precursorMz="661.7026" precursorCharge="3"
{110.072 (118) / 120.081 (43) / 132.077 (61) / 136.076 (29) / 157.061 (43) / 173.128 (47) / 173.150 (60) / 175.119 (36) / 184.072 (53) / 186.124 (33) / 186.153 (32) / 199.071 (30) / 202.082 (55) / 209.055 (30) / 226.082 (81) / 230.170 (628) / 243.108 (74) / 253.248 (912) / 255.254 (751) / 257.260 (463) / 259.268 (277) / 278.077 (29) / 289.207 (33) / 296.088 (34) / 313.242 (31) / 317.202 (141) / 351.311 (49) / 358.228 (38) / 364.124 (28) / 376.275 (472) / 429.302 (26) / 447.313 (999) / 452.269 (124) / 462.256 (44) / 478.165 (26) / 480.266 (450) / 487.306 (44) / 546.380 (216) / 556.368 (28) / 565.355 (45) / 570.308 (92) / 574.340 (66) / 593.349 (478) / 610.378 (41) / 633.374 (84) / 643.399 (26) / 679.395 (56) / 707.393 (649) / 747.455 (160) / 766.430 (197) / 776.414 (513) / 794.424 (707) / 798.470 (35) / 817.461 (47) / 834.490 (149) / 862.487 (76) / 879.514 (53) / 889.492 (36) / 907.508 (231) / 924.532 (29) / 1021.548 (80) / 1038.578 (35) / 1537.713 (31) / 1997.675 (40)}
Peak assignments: y1+ at 376.275 | y2+ at 447.313 | y3+ at 546.380 | y5+ at 747.455 | y6+ at 834.490 | b1+ at 317.202 | b2+ at 480.266 | b3+ at 593.349 | b4+ at 707.393 | b5+ at 794.424 | b6+ at 907.508 | b7+ at 1021.548 | y2-H2O+ at 429.302 | y4-NH3+ at 643.399 | y6-NH3+ at 817.461 | b2-H2O+ at 462.256 | b5-H2O+ at 776.414 | b6-H2O+ at 889.492 | a1+ at 289.207 | a2+ at 452.269 | a3+ at 565.355 | a4+ at 679.395 | a5+ at 766.430 | a6+ at 879.514 | int(NS-H2O) at 184.072 | int(NS) at 202.082 | int(NQ) at 243.108 | Imm-Y at 136.076 | whole tag at 230.170
Possible sequences: {"[+229.1629]-SYLNSLNQSSNVAK[+229.1629]": "very strong, 99%"}
Modifications: a TMT 6/10/11-plex tag on the N-terminus and a TMT 6/10/11-plex tag on K14 | Elemental formula: C80[13C]8H145N21[15N]2O28 | Theoretical neutral mass: 1982.0838 Da | Precursor mass error: +1.1 ppm | Intensity explained: 64% | Backbone bonds with an ion: 12 of 13 | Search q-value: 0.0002 | From protein: histone deacetylase (KIW84_060565, A0A9D4W001) | Position in protein: 95-108 | Taxon: Pisum sativum | Measured neutral mass: 1982.086 Da | Residues whose order the peaks leave open: S10-N11

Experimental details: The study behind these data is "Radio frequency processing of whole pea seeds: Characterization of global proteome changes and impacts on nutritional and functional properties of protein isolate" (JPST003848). Source species: Lathyrus oleraceus subsp. oleraceus. Proteins were cut into peptides with trypsin. Instrument used: Q Exactive.